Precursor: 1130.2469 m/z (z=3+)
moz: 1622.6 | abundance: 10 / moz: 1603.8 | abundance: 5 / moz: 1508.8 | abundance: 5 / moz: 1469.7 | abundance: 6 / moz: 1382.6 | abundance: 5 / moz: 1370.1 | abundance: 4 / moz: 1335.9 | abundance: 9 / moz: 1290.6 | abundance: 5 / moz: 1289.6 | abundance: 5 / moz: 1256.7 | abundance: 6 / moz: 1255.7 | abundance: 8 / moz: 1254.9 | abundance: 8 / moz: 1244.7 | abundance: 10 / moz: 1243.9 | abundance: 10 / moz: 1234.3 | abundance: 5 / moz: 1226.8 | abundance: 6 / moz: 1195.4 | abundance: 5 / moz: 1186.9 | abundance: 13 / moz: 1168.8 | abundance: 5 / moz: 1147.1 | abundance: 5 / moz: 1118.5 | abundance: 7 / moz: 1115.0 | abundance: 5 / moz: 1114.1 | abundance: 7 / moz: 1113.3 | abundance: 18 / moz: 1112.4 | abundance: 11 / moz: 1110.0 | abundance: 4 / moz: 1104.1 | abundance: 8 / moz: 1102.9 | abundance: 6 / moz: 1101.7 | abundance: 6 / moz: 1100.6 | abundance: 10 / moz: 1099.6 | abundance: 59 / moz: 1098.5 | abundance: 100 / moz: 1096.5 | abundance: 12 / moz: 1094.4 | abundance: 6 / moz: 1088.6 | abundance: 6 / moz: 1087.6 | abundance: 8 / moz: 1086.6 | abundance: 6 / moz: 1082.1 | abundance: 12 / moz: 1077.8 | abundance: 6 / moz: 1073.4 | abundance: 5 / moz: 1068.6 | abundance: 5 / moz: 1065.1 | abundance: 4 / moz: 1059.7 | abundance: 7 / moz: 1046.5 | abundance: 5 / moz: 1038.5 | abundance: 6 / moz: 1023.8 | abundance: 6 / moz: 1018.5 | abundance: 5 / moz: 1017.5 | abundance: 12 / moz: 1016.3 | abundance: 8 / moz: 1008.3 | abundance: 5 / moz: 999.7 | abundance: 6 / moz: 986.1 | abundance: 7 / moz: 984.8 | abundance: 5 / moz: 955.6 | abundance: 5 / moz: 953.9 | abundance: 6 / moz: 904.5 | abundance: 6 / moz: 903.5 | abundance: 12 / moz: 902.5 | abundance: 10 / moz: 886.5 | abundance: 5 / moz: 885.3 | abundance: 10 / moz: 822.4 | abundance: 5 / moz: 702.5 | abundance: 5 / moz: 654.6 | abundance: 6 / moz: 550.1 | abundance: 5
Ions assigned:
mz,ion
1098.5,y11
1099.6,y11 isotope
1186.9,y23++
1017.5,b9
903.5,b8
1096.5,b20++ or b10-H2O
902.5,y9
1243.9,y24++ or b23++
885.3,b8-H2O or y9-NH3
1087.6,b20-H2O++
1254.9,y13
904.5,b8 isotope
1018.5,b9 isotope
702.5,y7
Assignment: ISLEVM[+15.9949]TLNPVC[+57.0215]ESVETSEGVPVTVTGVAQVK
Confidence: 0.90
PTMs: oxidation on M6 and carbamidomethylation on C12; Calculated mass: 3387.7153 Da; Precursor error: +1.0 ppm; Stretches of unproven order: I1-L8, P10-E19, G20-V21, P22-V23, T24-V25, T26-K32

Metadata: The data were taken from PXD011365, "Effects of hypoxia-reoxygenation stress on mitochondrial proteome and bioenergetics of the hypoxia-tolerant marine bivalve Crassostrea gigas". The biological material was derived from Magallana gigas. Sample conditions: material: gill mitochondria; extract: phosphoprotein-enriched mitochondrial proteins. Peptides were generated by digestion with trypsin. Fragment tolerance: 0.5 m/z.